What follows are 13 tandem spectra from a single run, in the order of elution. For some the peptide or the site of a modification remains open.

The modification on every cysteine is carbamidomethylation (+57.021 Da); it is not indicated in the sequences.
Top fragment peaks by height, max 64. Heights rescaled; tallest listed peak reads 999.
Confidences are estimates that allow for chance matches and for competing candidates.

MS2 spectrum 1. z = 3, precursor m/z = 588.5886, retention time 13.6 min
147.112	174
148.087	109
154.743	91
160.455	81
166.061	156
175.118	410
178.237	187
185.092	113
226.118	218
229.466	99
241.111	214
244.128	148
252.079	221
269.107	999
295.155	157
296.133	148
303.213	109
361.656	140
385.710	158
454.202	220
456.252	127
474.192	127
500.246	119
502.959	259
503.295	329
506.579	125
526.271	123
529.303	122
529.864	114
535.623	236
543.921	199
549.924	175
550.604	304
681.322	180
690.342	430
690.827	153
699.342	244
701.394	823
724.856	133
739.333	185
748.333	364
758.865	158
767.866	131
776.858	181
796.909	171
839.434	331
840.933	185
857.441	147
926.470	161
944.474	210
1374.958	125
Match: MHSATGHSSS[Phospho]PTGSLAR (prob. 95%)
Mods: phosphorylation on S10 | Mass error: -1.0 ppm | Share of listed intensity explained: 40% | Taxon: Mus musculus
Identified fragments: 175.118 = y1+, 241.111 = a2+, 269.107 = b2+, 296.133 = internal-HSA, 361.656 = b7++, 385.710 = y8-H3PO4++, 503.295 = y5+, 699.342 = y15-H3PO4++, 701.394 = y7+, 748.333 = y15++, 767.866 = y16-H3PO4++, 857.441 = y9-H3PO4+, 944.474 = y10-H3PO4+

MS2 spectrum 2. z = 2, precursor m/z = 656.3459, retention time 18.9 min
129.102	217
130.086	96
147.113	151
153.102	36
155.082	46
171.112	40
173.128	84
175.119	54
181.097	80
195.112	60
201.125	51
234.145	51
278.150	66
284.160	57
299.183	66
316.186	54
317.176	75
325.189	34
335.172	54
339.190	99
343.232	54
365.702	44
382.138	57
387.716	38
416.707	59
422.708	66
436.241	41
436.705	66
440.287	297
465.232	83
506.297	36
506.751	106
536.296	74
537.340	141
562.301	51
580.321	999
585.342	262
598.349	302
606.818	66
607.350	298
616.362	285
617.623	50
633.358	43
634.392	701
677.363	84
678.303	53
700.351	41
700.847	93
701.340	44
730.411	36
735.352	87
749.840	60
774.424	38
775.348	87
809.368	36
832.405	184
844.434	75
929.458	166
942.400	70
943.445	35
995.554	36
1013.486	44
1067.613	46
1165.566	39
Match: RAAPTT[Phospho]PPPPVK (prob. 50%); alternatively RAAPT[Phospho]TPPPPVK (prob. 45%)
Taxon: Mus musculus
Identified fragments (best match): 129.102 = y1-H2O+, 130.086 = y1-NH3+, 147.113 = y1+, 195.112 = internal-PP, 299.183 = b3+, 339.190 = b7-H3PO4++, 343.232 = y3+, 387.716 = b8-H3PO4++, 436.241 = b9-H3PO4++, 436.705 = b8++, 440.287 = y4+, 537.340 = y5+, 580.321 = b6-H3PO4+, 607.350 = precursor-H3PO4++, 634.392 = y6+, 678.303 = b6+, 774.424 = b8-H3PO4+, 775.348 = b7+, 1165.566 = b11+

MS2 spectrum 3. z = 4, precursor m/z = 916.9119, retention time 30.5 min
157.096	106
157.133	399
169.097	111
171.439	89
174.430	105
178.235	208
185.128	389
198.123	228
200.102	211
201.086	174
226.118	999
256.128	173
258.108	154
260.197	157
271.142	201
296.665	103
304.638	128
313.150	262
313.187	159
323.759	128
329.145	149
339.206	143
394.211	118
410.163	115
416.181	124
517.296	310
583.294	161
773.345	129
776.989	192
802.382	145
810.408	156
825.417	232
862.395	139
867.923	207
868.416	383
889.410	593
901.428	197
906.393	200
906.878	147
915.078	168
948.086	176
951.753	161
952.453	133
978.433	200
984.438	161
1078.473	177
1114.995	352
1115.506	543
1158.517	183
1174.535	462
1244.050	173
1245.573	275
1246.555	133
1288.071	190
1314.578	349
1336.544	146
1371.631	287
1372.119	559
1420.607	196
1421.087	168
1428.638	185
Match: LAAGAESPQPASGNSPSEDDRSKS[Phospho]APTSPCDQELK (prob. 40%); alternatively LAAGAESPQPASGNSPS[Phospho]EDDRSKSAPTSPCDQELK (prob. 25%); alternatively LAAGAESPQPASGNSPSEDDRS[Phospho]KSAPTSPCDQELK (prob. 15%); alternatively LAAGAESPQPASGNS[Phospho]PSEDDRSKSAPTSPCDQELK (prob. 10%)
Taxon: Mus musculus
Identified fragments (best match): 157.133 = a2+, 185.128 = b2+, 200.102 = internal-AAG, 256.128 = internal-PAS, 258.108 = internal-GAE, 260.197 = y2+, 271.142 = internal-AAGA, 313.150 = internal-SPQ, 313.187 = b4+, 329.145 = internal-AGAE, 394.211 = internal-PQPA, 517.296 = y4+, 825.417 = b9+, 889.410 = y7+, 1114.995 = y20-H3PO4++, 1115.506 = y20-H3PO4++ 13C, 1158.517 = y21-H3PO4++, 1174.535 = y10+, 1244.050 = y23-H3PO4++, 1245.573 = y11+, 1314.578 = y12-H3PO4+, 1336.544 = y24++, 1371.631 = y26-H3PO4++, 1420.607 = y26++, 1428.638 = b29-NH3++

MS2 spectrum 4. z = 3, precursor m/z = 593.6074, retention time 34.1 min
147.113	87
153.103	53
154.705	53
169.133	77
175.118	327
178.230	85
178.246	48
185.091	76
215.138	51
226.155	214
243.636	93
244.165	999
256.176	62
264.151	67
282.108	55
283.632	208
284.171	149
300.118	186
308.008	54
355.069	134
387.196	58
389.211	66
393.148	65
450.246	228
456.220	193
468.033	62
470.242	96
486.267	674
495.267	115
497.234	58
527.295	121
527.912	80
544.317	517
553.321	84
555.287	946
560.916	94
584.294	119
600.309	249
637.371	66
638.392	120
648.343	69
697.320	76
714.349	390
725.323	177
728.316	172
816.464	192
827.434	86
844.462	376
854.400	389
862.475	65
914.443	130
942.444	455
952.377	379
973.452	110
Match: RTES[Phospho]VPSDINNPVDR (prob. 95%)
Mods: phosphorylation on S4 | Mass error: +0.4 ppm | Share of listed intensity explained: 41% | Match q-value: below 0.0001 | Taxon: Mus musculus
Identified fragments: 175.118 = y1+, 243.636 = y4++, 282.108 = internal-PSD-H2O, 300.118 = internal-PSD, 387.196 = b3+, 389.211 = y3+, 456.220 = b4-H3PO4+, 486.267 = y4+, 555.287 = b5-H3PO4+, 600.309 = y5+, 697.320 = y6-NH3+, 714.349 = y6+, 827.434 = y7+, 854.400 = b8-H3PO4+, 952.377 = b8+

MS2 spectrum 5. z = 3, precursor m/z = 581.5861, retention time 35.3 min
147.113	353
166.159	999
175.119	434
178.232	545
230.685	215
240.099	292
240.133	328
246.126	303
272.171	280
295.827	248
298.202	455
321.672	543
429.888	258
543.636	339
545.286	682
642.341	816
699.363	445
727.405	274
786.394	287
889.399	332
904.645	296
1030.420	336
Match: ASQSSLES[Phospho]SSGPPCIR (prob. 25%); alternatively ASQSS[Phospho]LESSSGPPCIR (prob. 15%); alternatively ASQS[Phospho]SLESSSGPPCIR (prob. 15%); alternatively AS[Phospho]QSSLESSSGPPCIR (prob. 15%); alternatively another sequence or form (prob. 30%)
Identified fragments (best match): 175.119 = y1+, 321.672 = y5++, 545.286 = y4+, 642.341 = y5+, 699.363 = y6+, 786.394 = y7+

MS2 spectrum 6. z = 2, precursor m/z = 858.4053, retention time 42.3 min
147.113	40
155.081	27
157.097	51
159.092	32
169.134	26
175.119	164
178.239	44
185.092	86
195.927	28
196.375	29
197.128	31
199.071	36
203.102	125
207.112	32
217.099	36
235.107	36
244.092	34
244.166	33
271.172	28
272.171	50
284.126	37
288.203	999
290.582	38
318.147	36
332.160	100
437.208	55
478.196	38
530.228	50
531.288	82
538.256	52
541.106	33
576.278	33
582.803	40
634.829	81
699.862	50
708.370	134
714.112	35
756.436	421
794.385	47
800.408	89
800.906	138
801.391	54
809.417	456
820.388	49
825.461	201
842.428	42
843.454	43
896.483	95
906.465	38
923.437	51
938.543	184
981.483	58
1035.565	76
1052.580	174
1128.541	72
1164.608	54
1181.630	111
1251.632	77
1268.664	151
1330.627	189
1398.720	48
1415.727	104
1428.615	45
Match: TTFSENLS[Phospho]PKQDIR (prob. 99%)
Mods: phosphorylation on S8 | Mass error: +1.9 ppm | Share of listed intensity explained: 69% | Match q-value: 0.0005 | Taxon: Mus musculus
Identified fragments: 175.119 = y1+, 185.092 = b2-H2O+, 203.102 = b2+, 207.112 = internal-FS-CO, 217.099 = internal-FS-H2O, 235.107 = internal-FS, 244.092 = internal-EN, 271.172 = y2-NH3+, 288.203 = y2+, 332.160 = b3-H2O+, 437.208 = b4+, 478.196 = internal-FSEN, 531.288 = y4+, 634.829 = y11-H3PO4++, 708.370 = y12-H3PO4++, 756.436 = y6+, 809.417 = precursor-H3PO4++, 825.461 = y7-H3PO4+, 923.437 = y7+, 938.543 = y8-H3PO4+, 1052.580 = y9-H3PO4+, 1181.630 = y10-H3PO4+, 1268.664 = y11-H3PO4+, 1330.627 = b12-H3PO4+, 1415.727 = y12-H3PO4+, 1428.615 = b12+

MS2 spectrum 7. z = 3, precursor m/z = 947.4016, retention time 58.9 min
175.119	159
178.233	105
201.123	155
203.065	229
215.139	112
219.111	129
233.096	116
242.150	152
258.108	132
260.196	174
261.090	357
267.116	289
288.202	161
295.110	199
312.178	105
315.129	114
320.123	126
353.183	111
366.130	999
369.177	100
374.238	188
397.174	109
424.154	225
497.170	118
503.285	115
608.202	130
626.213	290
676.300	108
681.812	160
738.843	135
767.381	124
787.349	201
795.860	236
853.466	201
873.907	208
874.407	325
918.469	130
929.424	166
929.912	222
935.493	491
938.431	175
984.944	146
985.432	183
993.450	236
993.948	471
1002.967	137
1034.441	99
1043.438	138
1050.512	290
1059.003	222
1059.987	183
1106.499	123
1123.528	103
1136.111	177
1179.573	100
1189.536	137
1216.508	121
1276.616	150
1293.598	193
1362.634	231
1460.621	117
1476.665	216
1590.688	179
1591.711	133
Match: SDYMEIQEGVNNS[Phospho]NEDFREENLK (prob. 90%)
Mods: phosphorylation on S13 | Mass error: +6.5 ppm | Share of listed intensity explained: 60% | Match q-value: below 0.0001 | Taxon: Mus musculus
Identified fragments: 203.065 = b2+, 233.096 = internal-ME-CO, 242.150 = internal-IQ, 258.108 = internal-QE, 260.196 = y2+, 261.090 = internal-ME, 267.116 = internal-YM-CO, 295.110 = internal-YM, 315.129 = internal-QEG, 366.130 = b3+, 374.238 = y3+, 424.154 = internal-YME, 497.170 = b4+, 503.285 = y4+, 608.202 = b5-H2O+, 626.213 = b5+, 681.812 = y11-H3PO4++, 738.843 = y12-H3PO4++, 795.860 = y13-H3PO4++, 873.907 = y15-H3PO4++, 874.407 = y15-H3PO4++ 13C, 918.469 = y7-NH3+, 935.493 = y7+, 938.431 = y16-H3PO4++, 1050.512 = y8+, 1059.003 = y18-H3PO4++, 1123.528 = y19-H3PO4++, 1179.573 = y9+, 1293.598 = y10+, 1362.634 = y11-H3PO4+, 1460.621 = y11+, 1476.665 = y12-H3PO4+, 1590.688 = y13-H3PO4+

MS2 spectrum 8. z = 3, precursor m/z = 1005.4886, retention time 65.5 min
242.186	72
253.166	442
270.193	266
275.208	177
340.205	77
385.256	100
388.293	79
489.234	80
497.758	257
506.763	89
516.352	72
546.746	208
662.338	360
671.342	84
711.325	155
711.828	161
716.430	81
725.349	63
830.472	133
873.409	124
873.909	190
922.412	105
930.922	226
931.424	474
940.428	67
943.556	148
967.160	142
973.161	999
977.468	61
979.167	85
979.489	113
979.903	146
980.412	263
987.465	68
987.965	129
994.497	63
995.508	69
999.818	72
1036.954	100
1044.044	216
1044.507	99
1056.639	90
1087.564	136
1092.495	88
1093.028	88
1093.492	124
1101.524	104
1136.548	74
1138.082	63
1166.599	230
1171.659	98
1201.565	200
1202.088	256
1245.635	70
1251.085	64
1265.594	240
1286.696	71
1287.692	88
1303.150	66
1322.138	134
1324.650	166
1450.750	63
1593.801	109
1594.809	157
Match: LRPSRS[Phospho]AEDLTDGSYDDILNAEQLKK (prob. 60%); alternatively LRPS[Phospho]RSAEDLTDGSYDDILNAEQLKK (prob. 40%)
Taxon: Mus musculus
Identified fragments (best match): 242.186 = internal-LK, 253.166 = b2-NH3+, 270.193 = b2+, 275.208 = y2+, 340.205 = b6-H3PO4++, 388.293 = y3+, 489.234 = b8++, 497.758 = b9-H3PO4++, 516.352 = y4+, 546.746 = b9++, 662.338 = b12-H3PO4++, 711.325 = b12++, 711.828 = b12++ 13C, 716.430 = y6+, 830.472 = y7+, 873.409 = b16-H3PO4++, 873.909 = b16-H3PO4++ 13C, 930.922 = b17-H3PO4++, 931.424 = b17-H3PO4++ 13C, 943.556 = y8+, 977.468 = b8+, 979.903 = b17++, 980.412 = b17++ 13C, 987.465 = b18-H3PO4++, 987.965 = b18-H3PO4++ 13C, 994.497 = b9-H3PO4+, 995.508 = b9-H3PO4+ 13C, 999.818 = precursor-NH3+++, 1056.639 = y9+, 1092.495 = b9+, 1136.548 = b21-H3PO4++, 1171.659 = y10+, 1286.696 = y11+, 1287.692 = y11+ 13C, 1593.801 = y14+, 1594.809 = y14+ 13C

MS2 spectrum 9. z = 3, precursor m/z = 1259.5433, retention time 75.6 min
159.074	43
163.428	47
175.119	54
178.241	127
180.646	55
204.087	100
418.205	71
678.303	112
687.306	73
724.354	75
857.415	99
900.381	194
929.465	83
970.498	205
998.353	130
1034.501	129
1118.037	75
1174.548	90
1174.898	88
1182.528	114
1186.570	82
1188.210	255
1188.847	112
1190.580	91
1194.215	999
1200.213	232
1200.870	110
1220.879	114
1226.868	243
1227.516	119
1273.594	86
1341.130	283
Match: SSSRGS[Phospho]SEAS[Phospho]PSRDASPGGPGGPGFASTDISMYTLSR (prob. 15%); alternatively SSSRGSS[Phospho]EAS[Phospho]PSRDASPGGPGGPGFASTDISMYTLSR (prob. 15%); alternatively S[Phospho]SSRGSSEAS[Phospho]PSRDASPGGPGGPGFASTDISMYTLSR (prob. 5%); alternatively SSS[Phospho]RGSSEAS[Phospho]PSRDASPGGPGGPGFASTDISMYTLSR (prob. 5%); alternatively another sequence or form (prob. 60%)
Identified fragments (best match): 175.119 = y1+, 418.205 = b4+, 857.415 = y7+, 970.498 = y8+, 998.353 = b10-H3PO4+, 1034.501 = y21++, 1186.570 = y10+, 1226.868 = precursor-H3PO4+++, 1273.594 = y11+, 1341.130 = y27++

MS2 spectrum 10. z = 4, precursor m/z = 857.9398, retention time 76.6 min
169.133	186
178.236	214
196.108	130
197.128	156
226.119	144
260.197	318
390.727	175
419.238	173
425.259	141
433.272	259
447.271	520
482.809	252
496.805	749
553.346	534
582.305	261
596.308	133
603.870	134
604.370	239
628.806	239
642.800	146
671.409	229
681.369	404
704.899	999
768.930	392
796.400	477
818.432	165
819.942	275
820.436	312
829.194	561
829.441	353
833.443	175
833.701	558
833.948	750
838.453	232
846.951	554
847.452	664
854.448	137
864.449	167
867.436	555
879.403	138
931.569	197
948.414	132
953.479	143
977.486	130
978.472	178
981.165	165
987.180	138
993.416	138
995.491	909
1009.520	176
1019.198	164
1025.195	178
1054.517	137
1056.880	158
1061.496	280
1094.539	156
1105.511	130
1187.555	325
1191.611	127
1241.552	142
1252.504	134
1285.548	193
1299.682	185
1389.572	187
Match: RRPTPATLVLTSDQSS[Phospho]PEIDEDRIPNSLLK (prob. 85%); alternatively another sequence or form (prob. 15%)
Mods: phosphorylation on S16 | Mass error: -1.4 ppm | Share of listed intensity explained: 41% | Taxon: Mus musculus
Identified fragments: 260.197 = y2+, 390.727 = b7++, 447.271 = b8++, 496.805 = b9++, 553.346 = b10++, 603.870 = b11++, 671.409 = y6+, 704.899 = b13++, 768.930 = b14++, 819.942 = y14++, 833.443 = precursor-H3PO4++++, 833.701 = precursor-H3PO4++++ 13C, 833.948 = precursor-H3PO4++++ 13C2, 846.951 = b16-H3PO4++, 847.452 = b16-H3PO4++ 13C, 854.448 = y15-H3PO4++, 1299.682 = y11+

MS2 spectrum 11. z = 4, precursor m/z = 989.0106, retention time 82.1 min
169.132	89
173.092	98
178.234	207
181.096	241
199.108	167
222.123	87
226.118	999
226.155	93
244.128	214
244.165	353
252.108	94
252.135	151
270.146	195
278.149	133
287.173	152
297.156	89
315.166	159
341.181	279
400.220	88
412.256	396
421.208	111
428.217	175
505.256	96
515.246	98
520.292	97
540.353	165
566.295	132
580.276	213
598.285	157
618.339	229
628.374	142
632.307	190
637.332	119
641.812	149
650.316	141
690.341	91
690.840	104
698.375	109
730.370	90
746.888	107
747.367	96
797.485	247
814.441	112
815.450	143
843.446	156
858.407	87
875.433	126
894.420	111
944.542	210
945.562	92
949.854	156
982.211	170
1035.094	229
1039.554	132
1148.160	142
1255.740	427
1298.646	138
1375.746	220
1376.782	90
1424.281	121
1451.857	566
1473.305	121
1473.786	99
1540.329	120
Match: ATAAPTAASST[Phospho]PPPEGATPQPGVHNLPVPTLFGTVKPAPK (prob. 40%); alternatively ATAAPTAASS[Phospho]TPPPEGATPQPGVHNLPVPTLFGTVKPAPK (prob. 15%); alternatively ATAAPTAASSTPPPEGAT[Phospho]PQPGVHNLPVPTLFGTVKPAPK (prob. 15%); alternatively ATAAPT[Phospho]AASSTPPPEGATPQPGVHNLPVPTLFGTVKPAPK (prob. 10%); alternatively another sequence or form (prob. 20%)
Identified fragments (best match): 173.092 = b2+, 181.096 = internal-PT-H2O, 199.108 = internal-PT, 226.118 = b3-H2O+, 226.155 = y2-H2O+, 244.128 = b3+, 244.165 = y2+, 252.108 = internal-HN, 252.135 = internal-APT-H2O, 270.146 = internal-APT, 287.173 = a4+, 297.156 = b4-H2O+, 315.166 = b4+, 341.181 = internal-TAAP, 412.256 = y4+, 421.208 = internal-PPPE, 515.246 = internal-PTAASS, 540.353 = y5+, 566.295 = b7-H2O+, 628.374 = y12++, 637.332 = b8-H2O+, 797.485 = y8+, 1035.094 = y20++, 1255.740 = y12+, 1451.857 = y14+

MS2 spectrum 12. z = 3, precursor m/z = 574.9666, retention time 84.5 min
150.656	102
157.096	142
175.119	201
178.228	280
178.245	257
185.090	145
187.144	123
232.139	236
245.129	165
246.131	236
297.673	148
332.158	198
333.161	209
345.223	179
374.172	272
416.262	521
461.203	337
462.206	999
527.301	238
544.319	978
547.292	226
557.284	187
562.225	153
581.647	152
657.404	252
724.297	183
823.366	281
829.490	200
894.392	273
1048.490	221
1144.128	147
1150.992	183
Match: SMDKDFVAATIQAIGR (prob. 99%)
Mods: none | Mass error: +0.5 ppm | Share of listed intensity explained: 51% | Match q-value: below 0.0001 | Taxon: Mus musculus
Identified fragments: 175.119 = y1+, 232.139 = y2+, 345.223 = y3+, 416.262 = y4+, 462.206 = b4+, 527.301 = y5-NH3+, 544.319 = y5+, 657.404 = y6+, 724.297 = b6+, 823.366 = b7+, 829.490 = y8+

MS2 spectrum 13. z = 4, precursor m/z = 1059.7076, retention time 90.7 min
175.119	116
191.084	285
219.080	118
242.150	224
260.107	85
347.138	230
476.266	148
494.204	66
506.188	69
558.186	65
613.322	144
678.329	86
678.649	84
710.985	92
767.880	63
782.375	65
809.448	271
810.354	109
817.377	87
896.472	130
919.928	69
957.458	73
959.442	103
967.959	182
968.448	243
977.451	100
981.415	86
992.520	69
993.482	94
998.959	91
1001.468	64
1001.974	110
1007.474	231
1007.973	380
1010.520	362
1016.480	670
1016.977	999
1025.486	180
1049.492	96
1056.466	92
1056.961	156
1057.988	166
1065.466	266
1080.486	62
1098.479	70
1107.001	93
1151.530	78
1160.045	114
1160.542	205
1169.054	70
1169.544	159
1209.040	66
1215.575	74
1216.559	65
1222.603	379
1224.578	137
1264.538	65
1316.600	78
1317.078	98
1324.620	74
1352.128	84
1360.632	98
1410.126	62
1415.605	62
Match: SMQFDDSIGVLQANSQGFT[Phospho]PPGMDRSS[Phospho]PDNSPVHGMLR (prob. 30%); alternatively SMQFDDS[Phospho]IGVLQANSQGFTPPGMDRSS[Phospho]PDNSPVHGMLR (prob. 20%); alternatively SMQFDDSIGVLQANS[Phospho]QGFTPPGMDRSS[Phospho]PDNSPVHGMLR (prob. 20%); alternatively SMQFDDSIGVLQANSQGFT[Phospho]PPGMDRS[Phospho]SPDNSPVHGMLR (prob. 5%); alternatively another sequence or form (prob. 25%)
Identified fragments (best match): 175.119 = y1+, 191.084 = a2+, 219.080 = b2+, 242.150 = internal-LQ, 260.107 = internal-MQ, 347.138 = b3+, 476.266 = y4+, 494.204 = b4+, 506.188 = internal-QFDD, 613.322 = y5+, 767.880 = y14-H3PO4++, 809.448 = y7+, 896.472 = y8+, 967.959 = y18-H3PO4++, 981.415 = b9+, 992.520 = y9-H2O+, 993.482 = y9-NH3+, 1010.520 = y9+, 1016.480 = y19-H3PO4++, 1016.977 = y19-H3PO4++ 13C, 1056.466 = y19-H2O++, 1056.961 = y19-NH3++, 1065.466 = y19++, 1107.001 = y20-H3PO4++, 1209.040 = y22-H3PO4++, 1222.603 = y11+, 1415.605 = b26-NH3++

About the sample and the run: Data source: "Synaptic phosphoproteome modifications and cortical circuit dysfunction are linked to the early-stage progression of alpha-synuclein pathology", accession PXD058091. Taxon: Mus musculus. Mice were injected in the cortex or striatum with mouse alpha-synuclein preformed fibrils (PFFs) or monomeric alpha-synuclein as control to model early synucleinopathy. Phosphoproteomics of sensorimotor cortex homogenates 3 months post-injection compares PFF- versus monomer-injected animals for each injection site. Sample conditions: strain: C57; material: sensorimotor cortex homogenate; treatment: alpha-synuclein preformed fibrils; time: 3 months post-injection; extract: phosphopeptide enrichment (PolyMAC). Proteins were cut into peptides with trypsin. Measured on Orbitrap Fusion Lumos (HCD).